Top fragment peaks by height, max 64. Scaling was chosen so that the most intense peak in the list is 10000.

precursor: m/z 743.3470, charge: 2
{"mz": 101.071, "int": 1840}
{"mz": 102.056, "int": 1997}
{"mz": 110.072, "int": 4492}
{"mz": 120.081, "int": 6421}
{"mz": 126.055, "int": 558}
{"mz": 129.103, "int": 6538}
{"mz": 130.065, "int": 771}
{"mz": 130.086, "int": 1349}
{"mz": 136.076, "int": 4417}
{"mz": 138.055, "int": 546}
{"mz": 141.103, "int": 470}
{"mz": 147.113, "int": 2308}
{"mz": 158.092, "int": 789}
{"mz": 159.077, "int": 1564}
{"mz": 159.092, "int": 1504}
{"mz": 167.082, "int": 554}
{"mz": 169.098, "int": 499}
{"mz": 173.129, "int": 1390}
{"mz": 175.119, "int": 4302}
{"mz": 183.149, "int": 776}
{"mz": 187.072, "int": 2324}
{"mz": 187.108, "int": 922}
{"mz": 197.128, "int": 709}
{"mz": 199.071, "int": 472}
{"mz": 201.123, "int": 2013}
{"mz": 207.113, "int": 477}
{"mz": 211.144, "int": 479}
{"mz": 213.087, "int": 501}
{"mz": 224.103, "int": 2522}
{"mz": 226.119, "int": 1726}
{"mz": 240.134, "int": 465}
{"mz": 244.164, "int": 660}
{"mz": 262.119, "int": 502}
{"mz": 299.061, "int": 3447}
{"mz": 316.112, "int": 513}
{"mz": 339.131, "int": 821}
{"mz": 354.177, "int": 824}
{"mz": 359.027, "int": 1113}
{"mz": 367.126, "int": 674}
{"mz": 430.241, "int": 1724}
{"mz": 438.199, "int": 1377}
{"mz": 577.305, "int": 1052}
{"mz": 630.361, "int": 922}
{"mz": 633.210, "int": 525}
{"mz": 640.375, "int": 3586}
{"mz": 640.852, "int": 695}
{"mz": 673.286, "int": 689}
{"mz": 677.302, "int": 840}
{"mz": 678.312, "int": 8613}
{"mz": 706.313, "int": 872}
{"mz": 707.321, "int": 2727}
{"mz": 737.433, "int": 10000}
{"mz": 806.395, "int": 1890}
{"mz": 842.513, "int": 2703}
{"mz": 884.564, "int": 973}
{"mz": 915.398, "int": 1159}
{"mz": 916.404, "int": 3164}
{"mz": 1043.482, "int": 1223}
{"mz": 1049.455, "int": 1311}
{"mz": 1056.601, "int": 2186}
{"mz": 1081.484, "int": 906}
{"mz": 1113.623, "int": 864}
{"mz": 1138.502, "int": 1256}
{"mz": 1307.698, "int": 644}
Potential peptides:
  LSFGGSMVSEENTK | 90%
Formula: C62H100N16O24S
Monoisotopic mass: 1484.6817 Da
Matched intensity: 25%
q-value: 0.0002
From protein: START domain-containing protein (Tb04.5D20.390, Q57UU2)
Protein positions: 291-304
Species: Trypanosoma brucei
Measured neutral mass: 1484.679 Da
Stretches of unproven order: L1-S2, G5-M7, S9-T13
Identified fragments:
102.056 → Imm-E
120.081 → Imm-F
129.103 → y1-H2O
130.086 → y1-NH3
147.113 → y1
173.129 → a2
201.123 → b2
707.321 → y6
806.395 → y7
1081.484 → y10
1138.502 → y11

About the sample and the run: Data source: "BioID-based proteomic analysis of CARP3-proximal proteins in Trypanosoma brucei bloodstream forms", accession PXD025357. The biological material was derived from Trypanosoma brucei. Sample conditions: material: cells; time: bloodstream form. enzyme=trypsin. The instrument was Q Exactive. The software merged each recognised isotope cluster into one peak at charge 1.